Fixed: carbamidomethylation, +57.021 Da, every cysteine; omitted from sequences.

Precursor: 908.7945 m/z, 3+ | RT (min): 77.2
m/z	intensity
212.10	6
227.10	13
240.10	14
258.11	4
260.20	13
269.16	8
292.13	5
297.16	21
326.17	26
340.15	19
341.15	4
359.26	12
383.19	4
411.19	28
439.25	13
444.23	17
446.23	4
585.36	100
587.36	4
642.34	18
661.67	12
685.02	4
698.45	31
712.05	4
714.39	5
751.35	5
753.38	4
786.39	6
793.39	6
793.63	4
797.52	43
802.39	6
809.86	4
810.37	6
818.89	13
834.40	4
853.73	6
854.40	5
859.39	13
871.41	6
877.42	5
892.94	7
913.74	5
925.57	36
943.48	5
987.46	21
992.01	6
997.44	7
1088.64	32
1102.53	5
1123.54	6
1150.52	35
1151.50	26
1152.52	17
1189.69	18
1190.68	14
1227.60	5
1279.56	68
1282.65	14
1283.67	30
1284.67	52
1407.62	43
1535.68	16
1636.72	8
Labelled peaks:
227.10	PE internal
240.10	EQ-H2O internal
258.11	EQ internal
260.20	y2+
292.13	QY internal
326.17	PEV internal
340.15	b3+
359.26	y3+
383.19	a4+
411.19	b4+
439.25	VIPE internal
585.36	y5+
698.45	y6+
714.39	y12-H2O++
797.52	y7+
809.86	b13-H2O++
810.37	b13-NH3++
859.39	b7+
925.57	y8+
987.46	b8+
1088.64	y9+
1150.52	b9+
1189.69	y10+
1279.56	b10+
1407.62	b11+
1535.68	b12+
1636.72	b13+
Plausible peptides:
- (-17.03)-QDLAYERQYEQQTYQVIPEVIK | 0.99
PTMs: cyclisation to pyroglutamate on the N-terminus
Calculated mass: 2723.3443 Da
Precursor error: +6.4 ppm
Share of listed intensity explained: 63%
Cleavages seen: 15 of 21
Source protein: Eukaryotic translation initiation factor 3 subunit L (EIF3L, Q9Y262)
Organism: Homo sapiens
Precursor neutral mass: 2723.362 Da
Order not fixed by the main ion series: Q1-L3, Y5-R7, P18-E19, I21-K22

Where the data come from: The sample was obtained from Homo sapiens. Recorded for this sample: strain: U2OS; treatment: hydroxyurea; time: 2 h; extract: His10-SUMO-2 conjugate purification (denaturing). For digestion, trypsin was used. The method of fragmentation was HCD.